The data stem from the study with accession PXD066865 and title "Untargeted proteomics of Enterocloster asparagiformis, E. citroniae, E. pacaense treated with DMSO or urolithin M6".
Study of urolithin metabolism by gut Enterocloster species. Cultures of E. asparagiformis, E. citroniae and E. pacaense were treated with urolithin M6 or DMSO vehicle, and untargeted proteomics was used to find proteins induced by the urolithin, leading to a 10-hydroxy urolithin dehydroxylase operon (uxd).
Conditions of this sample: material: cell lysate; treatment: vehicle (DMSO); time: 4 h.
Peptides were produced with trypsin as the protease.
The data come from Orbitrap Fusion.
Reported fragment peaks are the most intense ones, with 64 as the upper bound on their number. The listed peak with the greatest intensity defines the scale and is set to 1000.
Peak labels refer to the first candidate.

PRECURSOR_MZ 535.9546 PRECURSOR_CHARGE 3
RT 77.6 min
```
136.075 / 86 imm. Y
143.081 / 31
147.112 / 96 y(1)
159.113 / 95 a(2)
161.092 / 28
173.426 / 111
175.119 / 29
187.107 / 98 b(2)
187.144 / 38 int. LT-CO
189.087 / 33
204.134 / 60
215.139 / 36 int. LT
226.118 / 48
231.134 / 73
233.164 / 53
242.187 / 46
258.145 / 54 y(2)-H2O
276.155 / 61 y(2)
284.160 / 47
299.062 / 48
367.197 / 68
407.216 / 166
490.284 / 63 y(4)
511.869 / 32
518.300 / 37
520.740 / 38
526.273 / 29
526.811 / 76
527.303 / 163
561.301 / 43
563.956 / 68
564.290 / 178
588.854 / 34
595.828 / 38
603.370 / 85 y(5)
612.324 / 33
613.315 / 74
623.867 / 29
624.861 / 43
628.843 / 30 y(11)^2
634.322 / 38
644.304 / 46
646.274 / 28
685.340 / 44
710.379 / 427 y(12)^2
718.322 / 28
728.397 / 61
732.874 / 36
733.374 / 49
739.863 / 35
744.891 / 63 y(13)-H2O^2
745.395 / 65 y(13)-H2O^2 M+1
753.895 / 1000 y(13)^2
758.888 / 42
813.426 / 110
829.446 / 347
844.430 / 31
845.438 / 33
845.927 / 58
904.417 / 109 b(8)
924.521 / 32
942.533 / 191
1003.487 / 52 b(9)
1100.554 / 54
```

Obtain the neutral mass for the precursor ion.
Result 1604.842 Da; calc: (m/z − 1.00728) × 3.

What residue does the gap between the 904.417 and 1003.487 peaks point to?
Taking the difference yields 99.070, in agreement with valine (V), residue mass 99.068.

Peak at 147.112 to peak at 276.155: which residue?
The distance between the peaks is 129.043, which fits the residue mass of glutamate (E), 129.043.

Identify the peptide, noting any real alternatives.
VSYRPEGDVLTIEK, 0.99

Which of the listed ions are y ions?
y1, y2, y4, y5, y11, y12 and y13.

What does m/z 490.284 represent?
The peak at m/z 490.284 comes from y(4), that is, the last 4 residues (TIEK), charge 1+.

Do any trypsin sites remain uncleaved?
None present.

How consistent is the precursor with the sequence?
The m/z should be 535.9543 in theory, so the error is +0.6 ppm.